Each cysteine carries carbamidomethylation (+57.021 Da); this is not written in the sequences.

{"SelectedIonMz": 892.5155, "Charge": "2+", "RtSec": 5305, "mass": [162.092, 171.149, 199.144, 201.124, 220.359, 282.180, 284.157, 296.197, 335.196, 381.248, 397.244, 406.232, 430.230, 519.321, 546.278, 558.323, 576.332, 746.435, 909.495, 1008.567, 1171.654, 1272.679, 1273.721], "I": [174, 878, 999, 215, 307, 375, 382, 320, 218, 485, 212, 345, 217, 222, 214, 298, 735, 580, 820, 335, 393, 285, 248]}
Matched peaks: 199.144 b2, 171.149 a2, 909.495 y9, 576.332 y6, 746.435 y8, 381.248 b4-H2O, 1171.654 y11, 406.232 y4, 1008.567 y10, 558.323 y6-H2O, 1272.679 y12, 519.321 y5, 335.196 y3, 201.124 int IS
Candidate sequences:
* VVISLTYVYGIGLATSK 0.99
PTMs: none | Formula: C84H138N18O24 | Calculated mass: 1783.0131 Da | Intensity explained: 74% | Protein: Small ribosomal subunit protein uS13 (rpsM, P66392) | Location: 15-31 | Observed mass: 1783.016 Da

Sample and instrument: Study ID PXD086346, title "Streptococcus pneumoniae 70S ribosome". Sample organism: Streptococcus pneumoniae TIGR4. Proteolysis was carried out with trypsin. Note that the instrument was Q Exactive HF.